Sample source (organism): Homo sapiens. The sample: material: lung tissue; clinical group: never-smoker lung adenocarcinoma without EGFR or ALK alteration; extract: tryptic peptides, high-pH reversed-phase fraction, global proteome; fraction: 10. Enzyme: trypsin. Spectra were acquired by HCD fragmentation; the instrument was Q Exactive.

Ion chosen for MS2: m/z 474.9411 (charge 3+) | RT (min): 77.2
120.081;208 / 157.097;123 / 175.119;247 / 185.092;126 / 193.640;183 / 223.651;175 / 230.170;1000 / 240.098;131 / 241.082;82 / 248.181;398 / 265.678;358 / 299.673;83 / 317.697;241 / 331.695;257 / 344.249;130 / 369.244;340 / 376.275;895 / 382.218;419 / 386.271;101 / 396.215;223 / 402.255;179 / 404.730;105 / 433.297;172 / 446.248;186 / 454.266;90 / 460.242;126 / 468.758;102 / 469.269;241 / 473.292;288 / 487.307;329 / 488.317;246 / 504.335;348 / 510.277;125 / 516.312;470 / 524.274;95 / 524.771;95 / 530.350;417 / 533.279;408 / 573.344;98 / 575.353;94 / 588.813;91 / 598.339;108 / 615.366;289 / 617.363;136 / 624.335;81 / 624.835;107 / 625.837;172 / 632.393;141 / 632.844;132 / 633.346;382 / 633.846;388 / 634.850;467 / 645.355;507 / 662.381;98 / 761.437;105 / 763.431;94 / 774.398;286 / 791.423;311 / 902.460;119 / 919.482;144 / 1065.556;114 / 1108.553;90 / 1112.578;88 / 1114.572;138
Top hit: [TMT6plex]-RFEEQQK[TMT6plex]
ID confidence: 98%
Modified residues: a TMT 6/10/11-plex tag on the N-terminus and a TMT 6/10/11-plex tag on K7
Elemental formula: C57[13C]8H105N15[15N]2O18
Precursor error: -1.3 ppm
Order not fixed by the main ion series: F2-E3
Fragment ions:
intact tag	230.170
y1	376.275
b3-NH3	645.355
b2-NH3	516.312
y2	504.335
y2-NH3	487.307
b4	791.423
y3-NH3	615.366
b4-NH3	774.398
b3++	331.695
prec-NH3+++	469.269
b4++	396.215
imm F	120.081
b1++	193.640
b5	919.482
y3	632.393
b5++	460.242
b5-NH3	902.460
y4	761.437
b1	386.271
b3	662.381
b6++ isotope	524.771
b6++	524.274
a4	763.431